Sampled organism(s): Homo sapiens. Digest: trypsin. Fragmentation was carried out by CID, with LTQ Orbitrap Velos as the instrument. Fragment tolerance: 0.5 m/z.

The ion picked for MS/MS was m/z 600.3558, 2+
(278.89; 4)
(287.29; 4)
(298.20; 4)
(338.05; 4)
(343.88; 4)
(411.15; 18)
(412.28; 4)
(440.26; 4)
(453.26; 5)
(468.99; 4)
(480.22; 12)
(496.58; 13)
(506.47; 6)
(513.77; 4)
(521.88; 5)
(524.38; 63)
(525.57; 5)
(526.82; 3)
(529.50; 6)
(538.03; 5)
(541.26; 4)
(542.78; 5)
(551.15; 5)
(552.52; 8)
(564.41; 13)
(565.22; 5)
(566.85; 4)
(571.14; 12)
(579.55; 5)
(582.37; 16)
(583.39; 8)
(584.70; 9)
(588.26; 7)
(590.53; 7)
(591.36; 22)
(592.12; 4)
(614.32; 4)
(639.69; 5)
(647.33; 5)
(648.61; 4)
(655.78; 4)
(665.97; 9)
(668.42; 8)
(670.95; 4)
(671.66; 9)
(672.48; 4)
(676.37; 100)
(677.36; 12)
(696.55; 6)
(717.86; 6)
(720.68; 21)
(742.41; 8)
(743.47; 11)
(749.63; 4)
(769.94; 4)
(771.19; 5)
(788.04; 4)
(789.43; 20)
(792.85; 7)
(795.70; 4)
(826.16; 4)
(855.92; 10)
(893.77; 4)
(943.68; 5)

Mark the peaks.
676.37 (y6), 524.38 (b5), 591.36 (p-H2O^2), 789.43 (y7), 677.36 (y6 isotope), 480.22 (y4), 506.47 (b5-H2O), 525.57 (b5 isotope), 298.20 (b3)

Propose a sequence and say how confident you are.
ALLLLPVEQGF - almost certain

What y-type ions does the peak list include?
y4, y6 and y7.